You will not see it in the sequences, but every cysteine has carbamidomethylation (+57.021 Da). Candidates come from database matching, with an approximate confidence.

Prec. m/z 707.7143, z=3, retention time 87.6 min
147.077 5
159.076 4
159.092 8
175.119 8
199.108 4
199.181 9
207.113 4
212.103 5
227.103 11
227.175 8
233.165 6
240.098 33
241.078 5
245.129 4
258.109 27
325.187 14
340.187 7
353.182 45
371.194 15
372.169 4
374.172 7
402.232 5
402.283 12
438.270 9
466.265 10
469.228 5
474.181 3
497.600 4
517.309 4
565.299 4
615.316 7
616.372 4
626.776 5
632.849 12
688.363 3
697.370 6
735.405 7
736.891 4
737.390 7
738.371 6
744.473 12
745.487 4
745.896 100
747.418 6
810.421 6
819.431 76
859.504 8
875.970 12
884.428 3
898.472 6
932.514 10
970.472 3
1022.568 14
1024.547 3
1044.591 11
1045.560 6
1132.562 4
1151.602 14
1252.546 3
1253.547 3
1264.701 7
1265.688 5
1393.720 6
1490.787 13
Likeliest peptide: EQIIFPEIEYDKVDKVR
Assignment confidence: low
Also possible: EQLIFPEIEYDKVDKVR - low
The sequence fits with Ile and with Leu.
Precursor neutral mass: 2120.121 Da
Peak annotations for the first candidate:
m/z 175.119: y1
m/z 402.283: y3
m/z 517.309: y4
m/z 616.372: y5
m/z 744.473: y6
m/z 859.504: y7
m/z 1022.568: y8
m/z 1151.602: y9
m/z 1264.701: y10
m/z 632.849: y10^2+
m/z 697.370: y11^2+
m/z 1490.787: y12
m/z 745.896: y12^2+
m/z 819.431: y13^2+
m/z 875.970: y14^2+
m/z 932.514: y15^2+
m/z 258.109: b2
m/z 371.194: b3
m/z 688.363: y11-H2O^2+
m/z 736.891: y12-H2O^2+
m/z 737.390: y12-NH3^2+
m/z 810.421: y13-H2O^2+
m/z 240.098: b2-H2O
m/z 353.182: b3-H2O
m/z 466.265: b4-H2O
m/z 199.108: PE-CO internal
m/z 199.181: II-CO internal
m/z 227.103: PE internal
m/z 227.175: II internal
m/z 245.129: FP internal
m/z 340.187: PEI internal
m/z 374.172: FPE internal
m/z 469.228: PEIE internal

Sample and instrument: Digestion protease: trypsin.